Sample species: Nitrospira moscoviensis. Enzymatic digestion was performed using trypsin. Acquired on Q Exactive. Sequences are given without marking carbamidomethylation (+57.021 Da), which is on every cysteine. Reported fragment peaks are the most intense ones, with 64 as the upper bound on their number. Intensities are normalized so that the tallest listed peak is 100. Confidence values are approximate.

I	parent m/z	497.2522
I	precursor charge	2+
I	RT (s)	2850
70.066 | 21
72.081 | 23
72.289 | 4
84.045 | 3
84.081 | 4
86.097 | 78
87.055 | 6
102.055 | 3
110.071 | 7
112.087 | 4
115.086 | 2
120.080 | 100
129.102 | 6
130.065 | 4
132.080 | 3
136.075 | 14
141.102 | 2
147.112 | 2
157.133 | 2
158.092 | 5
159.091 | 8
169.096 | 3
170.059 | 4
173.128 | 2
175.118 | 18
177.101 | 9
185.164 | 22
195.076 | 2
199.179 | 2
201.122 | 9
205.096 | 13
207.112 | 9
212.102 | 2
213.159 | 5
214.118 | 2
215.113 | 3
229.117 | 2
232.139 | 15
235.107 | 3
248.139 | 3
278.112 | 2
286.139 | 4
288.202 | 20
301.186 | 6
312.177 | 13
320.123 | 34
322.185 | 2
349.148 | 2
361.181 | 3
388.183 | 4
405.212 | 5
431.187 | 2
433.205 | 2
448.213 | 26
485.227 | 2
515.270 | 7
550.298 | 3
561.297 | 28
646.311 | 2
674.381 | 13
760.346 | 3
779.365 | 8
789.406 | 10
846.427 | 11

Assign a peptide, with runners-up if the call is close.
{"FGDLLSEGR": "99%"}

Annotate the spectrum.
84.05 (imm(E-H2O)); 86.10 (imm(L/I)); 102.06 (imm(E)); 112.09 (imm(R-NH3)); 120.08 (imm(F)); 158.09 (y(1)-NH3); 173.13 (internal-LS-CO); 175.12 (y(1)); 177.10 (a(2)); 201.12 (internal-LS); 205.10 (b(2)); 215.11 (y(2)-NH3); 229.12 (internal-DL); 232.14 (y(2)); 286.14 (internal-GDL); 320.12 (b(3)); 361.18 (y(3)); 405.21 (a(4)); 431.19 (y(4)-NH3); 433.21 (b(4)); 448.21 (y(4)); 561.30 (y(5)); 674.38 (y(6)); 789.41 (y(7)); 846.43 (y(8))

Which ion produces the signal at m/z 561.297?
mz=561.297; ion=y(5); description=the last 5 residues (LSEGR), charge 1+

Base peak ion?
m/z 120.080 is labelled imm(F), which refers to the immonium ion of phenylalanine.

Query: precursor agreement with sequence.
By calculation the m/z is 497.2536, which means an error of -2.9 ppm.

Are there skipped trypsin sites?
Count: 0.